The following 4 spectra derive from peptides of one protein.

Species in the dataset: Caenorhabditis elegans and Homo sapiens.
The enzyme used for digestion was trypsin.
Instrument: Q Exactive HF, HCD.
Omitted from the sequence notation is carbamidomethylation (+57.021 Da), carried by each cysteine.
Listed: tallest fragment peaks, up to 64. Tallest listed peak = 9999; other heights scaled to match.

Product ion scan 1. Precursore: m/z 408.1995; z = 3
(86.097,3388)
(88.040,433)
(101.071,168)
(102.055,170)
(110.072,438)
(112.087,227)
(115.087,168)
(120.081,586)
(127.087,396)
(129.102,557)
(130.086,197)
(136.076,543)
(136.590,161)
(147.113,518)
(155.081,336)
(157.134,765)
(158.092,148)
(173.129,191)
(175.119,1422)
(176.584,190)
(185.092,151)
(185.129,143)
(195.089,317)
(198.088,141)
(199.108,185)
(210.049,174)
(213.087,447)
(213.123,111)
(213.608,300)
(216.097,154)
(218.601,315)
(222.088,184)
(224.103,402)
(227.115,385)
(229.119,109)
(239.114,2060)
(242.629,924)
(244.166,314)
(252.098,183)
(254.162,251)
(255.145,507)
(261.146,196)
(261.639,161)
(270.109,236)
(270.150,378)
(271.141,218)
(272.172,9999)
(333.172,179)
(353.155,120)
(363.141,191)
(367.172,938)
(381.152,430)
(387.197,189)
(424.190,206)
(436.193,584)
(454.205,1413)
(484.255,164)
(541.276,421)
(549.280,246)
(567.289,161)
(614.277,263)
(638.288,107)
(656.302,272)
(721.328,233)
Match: THQSLDGPDPR, 99%
Identified fragments:
272.172 y2
86.097 L/I immonium
239.114 b2
175.119 y1
454.205 b4
367.172 b3
242.629 y4(2+)
436.193 b4-H2O
255.145 y2-NH3
213.087 int. PD
110.072 H immonium
88.040 D immonium
541.276 y5
127.087 int. GP-CO
155.081 int. GP
218.601 b4-H2O(2+)
656.302 y6
254.162 y2-H2O
549.280 b5-H2O
270.109 int. DGP
721.328 b7-H2O
112.087 R-NH3 immonium
271.141 y5(2+)
387.197 y3
101.071 Q immonium
484.255 y4
136.590 y2(2+)
567.289 b5
216.097 int. QS
185.092 int. PD-CO
158.092 y1-NH3
198.088 int. QS-H2O
353.155 int. HQS
229.119 int. LD
638.288 y6-H2O

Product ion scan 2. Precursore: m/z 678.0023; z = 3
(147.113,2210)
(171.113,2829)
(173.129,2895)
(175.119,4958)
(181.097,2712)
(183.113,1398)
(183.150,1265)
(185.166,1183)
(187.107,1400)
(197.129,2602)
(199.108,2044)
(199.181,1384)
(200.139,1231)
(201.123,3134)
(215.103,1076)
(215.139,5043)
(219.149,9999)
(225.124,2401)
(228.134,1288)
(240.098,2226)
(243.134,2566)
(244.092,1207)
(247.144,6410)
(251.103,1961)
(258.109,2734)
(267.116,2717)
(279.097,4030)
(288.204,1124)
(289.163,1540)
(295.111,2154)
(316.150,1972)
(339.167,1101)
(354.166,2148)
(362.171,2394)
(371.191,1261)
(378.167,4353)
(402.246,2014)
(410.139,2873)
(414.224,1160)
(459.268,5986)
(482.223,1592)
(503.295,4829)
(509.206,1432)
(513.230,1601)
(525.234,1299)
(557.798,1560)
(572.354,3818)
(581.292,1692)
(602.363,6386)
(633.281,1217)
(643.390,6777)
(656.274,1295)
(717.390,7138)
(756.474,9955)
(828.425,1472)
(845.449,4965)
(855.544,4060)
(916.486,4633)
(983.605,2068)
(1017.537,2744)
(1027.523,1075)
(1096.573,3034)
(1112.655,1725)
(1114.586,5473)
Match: VFVDYMYPTAQDVTNIR, 99%
Identified fragments:
219.149 a2
717.390 y6
247.144 b2
602.363 y5
1114.586 y10
845.449 y7
175.119 y1
503.295 y4
916.486 y8
378.167 int. VDY
1096.573 y10-H2O
410.139 int. DYM
1017.537 y9
362.171 int. FVD
402.246 y3
316.150 int. DVT
513.230 int. PTAQD
557.798 y10(2+)
828.425 y7-NH3
509.206 int. VDYM
525.234 int. FVDY
414.224 y7-H2O(2+)
288.204 y2

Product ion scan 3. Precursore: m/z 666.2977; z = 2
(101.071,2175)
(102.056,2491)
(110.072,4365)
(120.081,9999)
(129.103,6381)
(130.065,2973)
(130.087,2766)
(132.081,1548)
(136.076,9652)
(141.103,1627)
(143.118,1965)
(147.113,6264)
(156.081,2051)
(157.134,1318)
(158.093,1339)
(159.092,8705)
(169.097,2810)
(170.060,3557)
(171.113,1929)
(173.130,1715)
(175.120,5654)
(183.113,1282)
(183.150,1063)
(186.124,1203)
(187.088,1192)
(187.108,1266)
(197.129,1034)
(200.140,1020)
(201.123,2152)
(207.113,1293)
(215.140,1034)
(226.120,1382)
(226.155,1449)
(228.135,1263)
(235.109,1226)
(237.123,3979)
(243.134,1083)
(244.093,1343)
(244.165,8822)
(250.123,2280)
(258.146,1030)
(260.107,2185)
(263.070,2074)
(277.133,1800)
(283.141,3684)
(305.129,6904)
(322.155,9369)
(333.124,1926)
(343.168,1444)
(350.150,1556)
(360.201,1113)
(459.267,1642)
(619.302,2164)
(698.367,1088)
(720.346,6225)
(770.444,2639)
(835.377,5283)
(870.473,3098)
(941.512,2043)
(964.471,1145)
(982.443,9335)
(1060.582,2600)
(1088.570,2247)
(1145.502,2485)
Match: WYFDTCVNAR, 99%
Identified fragments:
120.081 F immonium
136.076 Y immonium
322.155 a2
982.443 y8
159.092 W immonium
720.346 y6
175.120 y1
835.377 y7
1145.502 y9
619.302 y5
459.267 y4
350.150 b2
343.168 y3-NH3
158.093 y1-NH3
360.201 y3

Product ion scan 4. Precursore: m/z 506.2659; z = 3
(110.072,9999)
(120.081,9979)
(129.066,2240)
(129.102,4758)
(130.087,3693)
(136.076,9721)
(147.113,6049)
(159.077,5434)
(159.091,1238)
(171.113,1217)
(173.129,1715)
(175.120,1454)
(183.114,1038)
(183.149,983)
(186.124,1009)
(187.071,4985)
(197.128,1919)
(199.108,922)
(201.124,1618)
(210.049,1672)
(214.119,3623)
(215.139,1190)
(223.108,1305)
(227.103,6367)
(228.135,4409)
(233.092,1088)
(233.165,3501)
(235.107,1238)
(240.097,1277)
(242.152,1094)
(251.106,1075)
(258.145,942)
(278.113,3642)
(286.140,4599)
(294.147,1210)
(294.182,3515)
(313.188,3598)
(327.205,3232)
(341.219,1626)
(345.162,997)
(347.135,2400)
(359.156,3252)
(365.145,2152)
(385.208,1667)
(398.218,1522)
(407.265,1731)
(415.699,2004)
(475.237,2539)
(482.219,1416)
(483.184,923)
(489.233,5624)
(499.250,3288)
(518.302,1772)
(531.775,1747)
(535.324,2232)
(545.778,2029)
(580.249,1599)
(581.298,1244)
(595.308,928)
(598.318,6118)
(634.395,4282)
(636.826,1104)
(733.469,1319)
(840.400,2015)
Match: YNSYQQVVQLFK, 99%
Identified fragments:
120.081 F immonium
136.076 Y immonium
147.113 y1
129.102 y1-H2O
634.395 y5
130.087 y1-NH3
278.113 b2
294.182 y2
327.205 int. QVV
347.135 b3-H2O
535.324 y4
365.145 b3
518.302 y4-NH3
407.265 y3
341.219 int. VQL

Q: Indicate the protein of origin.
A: Peptidase_M13_N domain-containing protein (nep-17, O45569, Caenorhabditis elegans).